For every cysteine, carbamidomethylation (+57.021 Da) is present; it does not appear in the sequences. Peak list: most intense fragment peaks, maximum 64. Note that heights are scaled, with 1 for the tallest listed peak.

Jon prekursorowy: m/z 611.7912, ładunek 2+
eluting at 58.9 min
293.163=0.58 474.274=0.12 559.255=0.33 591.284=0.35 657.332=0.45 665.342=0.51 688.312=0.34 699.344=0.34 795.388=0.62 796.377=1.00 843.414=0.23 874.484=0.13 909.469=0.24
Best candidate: ANELMELM[+15.9949]QK
Chance of being right: 0.50
Other candidates: ANELM[+15.9949]ELMQK (0.10)
Localization is not certain.
Peak assignments for the first candidate:
- y6, 795.388
- b5, 559.255

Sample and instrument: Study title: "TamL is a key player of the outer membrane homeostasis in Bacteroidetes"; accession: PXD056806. The biological material was derived from Flavobacterium johnsoniae. Sample conditions: medium: CYE medium. Digestion was done with trypsin. Tandem mass spectra were obtained on timsTOF Pro.